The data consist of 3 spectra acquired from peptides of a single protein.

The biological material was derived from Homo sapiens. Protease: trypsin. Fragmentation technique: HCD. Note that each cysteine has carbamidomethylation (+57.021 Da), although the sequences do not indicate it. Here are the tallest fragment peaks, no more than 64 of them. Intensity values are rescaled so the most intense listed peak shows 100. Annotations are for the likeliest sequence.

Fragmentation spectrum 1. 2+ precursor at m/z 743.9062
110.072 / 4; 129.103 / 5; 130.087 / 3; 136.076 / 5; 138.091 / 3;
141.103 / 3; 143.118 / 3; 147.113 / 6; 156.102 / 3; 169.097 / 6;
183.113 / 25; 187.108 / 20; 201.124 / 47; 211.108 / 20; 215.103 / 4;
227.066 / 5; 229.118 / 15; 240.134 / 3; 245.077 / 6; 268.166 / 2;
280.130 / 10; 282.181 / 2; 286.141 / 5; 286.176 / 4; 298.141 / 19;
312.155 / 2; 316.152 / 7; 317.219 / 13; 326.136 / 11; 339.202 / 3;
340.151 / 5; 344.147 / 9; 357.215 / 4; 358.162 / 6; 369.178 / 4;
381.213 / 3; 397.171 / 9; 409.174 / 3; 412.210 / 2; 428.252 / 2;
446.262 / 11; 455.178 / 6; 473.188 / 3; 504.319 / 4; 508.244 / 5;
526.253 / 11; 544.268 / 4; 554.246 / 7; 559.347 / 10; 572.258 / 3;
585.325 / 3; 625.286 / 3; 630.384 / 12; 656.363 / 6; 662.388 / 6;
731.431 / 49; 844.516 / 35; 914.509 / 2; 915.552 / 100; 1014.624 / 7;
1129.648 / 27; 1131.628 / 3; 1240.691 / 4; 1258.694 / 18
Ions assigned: 147.113: y1, 317.219: y3, 446.262: y4, 559.347: y5, 630.384: y6, 731.431: y7, 844.516: y8, 915.552: y9, 1014.624: y10, 1129.648: y11, 1258.694: y12, 229.118: b2, 358.162: b3, 473.188: b4, 572.258: b5, 129.103: y1-H2O, 130.087: y1-NH3, 428.252: y4-H2O, 357.215: y7-H2O^2+, 1240.691: y12-H2O, 211.108: b2-H2O, 340.151: b3-H2O, 455.178: b4-H2O, 554.246: b5-H2O, 625.286: b6-H2O, 201.124: a2, 187.108: internal N[Deamidated]V-CO, 215.103: internal N[Deamidated]V, 227.066: internal EN[Deamidated]-H2O, 245.077: internal EN[Deamidated], 268.166: internal AIT-H2O, 286.141: internal N[Deamidated]VA, 286.176: internal AIT, 326.136: internal VEN[Deamidated]-H2O, 344.147: internal VEN[Deamidated]
Rank 1: EVEN[Deamidated]VAITALEGLK (near certain)

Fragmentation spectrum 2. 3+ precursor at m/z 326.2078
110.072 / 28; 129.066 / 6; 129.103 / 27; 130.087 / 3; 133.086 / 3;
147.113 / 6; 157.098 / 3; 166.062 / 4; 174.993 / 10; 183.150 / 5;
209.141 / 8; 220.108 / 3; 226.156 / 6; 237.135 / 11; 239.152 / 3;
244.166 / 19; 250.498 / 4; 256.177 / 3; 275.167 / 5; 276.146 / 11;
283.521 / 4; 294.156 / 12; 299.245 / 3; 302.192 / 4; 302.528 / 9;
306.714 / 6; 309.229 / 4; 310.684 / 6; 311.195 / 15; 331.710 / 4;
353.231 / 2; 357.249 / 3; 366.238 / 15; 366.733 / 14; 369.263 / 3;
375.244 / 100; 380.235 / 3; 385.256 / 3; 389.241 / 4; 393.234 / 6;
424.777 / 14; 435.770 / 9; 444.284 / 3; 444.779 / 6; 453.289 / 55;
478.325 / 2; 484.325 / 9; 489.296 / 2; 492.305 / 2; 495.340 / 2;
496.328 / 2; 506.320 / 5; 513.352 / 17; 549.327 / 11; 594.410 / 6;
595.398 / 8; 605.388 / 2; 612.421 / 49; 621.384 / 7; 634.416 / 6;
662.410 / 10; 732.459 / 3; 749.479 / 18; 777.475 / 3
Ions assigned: 147.113: y1, 244.166: y2, 357.249: y3, 513.352: y4, 612.421: y5, 306.714: y5^2+, 749.479: y6, 375.244: y6^2+, 250.498: y6^3+, 424.777: y7^2+, 283.521: y7^3+, 453.289: y8^2+, 302.528: y8^3+, 129.066: b2, 310.684: b6^2+, 129.103: y1-H2O, 130.087: y1-NH3, 226.156: y2-H2O, 495.340: y4-H2O, 496.328: y4-NH3, 595.398: y5-NH3, 732.459: y6-NH3, 366.733: y6-NH3^2+, 444.779: y8-NH3^2+, 157.098: internal GV, 209.141: internal VH-CO, 237.135: internal VH, 256.177: internal VR, 294.156: internal GVH, 369.263: internal VRI, 393.234: internal HVR, 492.305: internal VHVR, 506.320: internal HVRI, 110.072: immonium H
Rank 1: AGVHVRIPK (near certain)

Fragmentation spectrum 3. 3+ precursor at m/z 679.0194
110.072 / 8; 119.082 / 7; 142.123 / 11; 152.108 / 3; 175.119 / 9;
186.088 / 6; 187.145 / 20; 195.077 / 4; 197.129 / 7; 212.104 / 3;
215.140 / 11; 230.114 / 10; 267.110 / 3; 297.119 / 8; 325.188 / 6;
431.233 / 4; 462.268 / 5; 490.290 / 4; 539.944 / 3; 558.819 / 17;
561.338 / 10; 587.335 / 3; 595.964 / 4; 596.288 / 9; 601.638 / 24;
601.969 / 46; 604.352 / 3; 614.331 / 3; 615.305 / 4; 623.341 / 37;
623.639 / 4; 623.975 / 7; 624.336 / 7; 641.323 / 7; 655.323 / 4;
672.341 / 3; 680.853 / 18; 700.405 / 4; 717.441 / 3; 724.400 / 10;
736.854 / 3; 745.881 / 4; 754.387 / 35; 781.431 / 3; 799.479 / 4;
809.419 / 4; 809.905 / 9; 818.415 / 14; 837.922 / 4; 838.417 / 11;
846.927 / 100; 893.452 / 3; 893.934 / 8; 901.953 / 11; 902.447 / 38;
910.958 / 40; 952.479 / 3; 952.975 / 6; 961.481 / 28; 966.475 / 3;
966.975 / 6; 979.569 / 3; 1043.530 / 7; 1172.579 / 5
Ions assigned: 175.119: y1, 604.352: y5, 717.441: y6, 979.569: y8, 490.290: y8^2+, 558.819: y9^2+, 623.341: y10^2+, 680.853: y11^2+, 754.387: y12^2+, 818.415: y13^2+, 846.927: y14^2+, 910.958: y15^2+, 961.481: y16^2+, 641.323: y16^3+, 215.140: b2, 700.405: y6-NH3, 799.479: y7-NH3, 614.331: y10-H2O^2+, 672.341: y11-NH3^2+, 745.881: y12-NH3^2+, 809.419: y13-H2O^2+, 809.905: y13-NH3^2+, 837.922: y14-H2O^2+, 838.417: y14-NH3^2+, 901.953: y15-H2O^2+, 902.447: y15-NH3^2+, 952.479: y16-H2O^2+, 952.975: y16-NH3^2+, 197.129: b2-H2O, 325.188: b3-H2O, 187.145: a2, 186.088: internal QG, 212.104: internal TQ-H2O, 230.114: internal TQ, 267.110: internal EH, 110.072: immonium H
Rank 1: ITQGQFDEHYVLSSRVR (near certain)

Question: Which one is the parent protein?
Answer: Creatine kinase S-type, mitochondrial (CKMT2, P17540).

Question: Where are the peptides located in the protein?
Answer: ITQGQFDEHYVLSSRVR (150-166), EVENVAITALEGLK (187-200), AGVHVRIPK (327-335).

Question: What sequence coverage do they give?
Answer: In residues: 40 of 419, or 10%.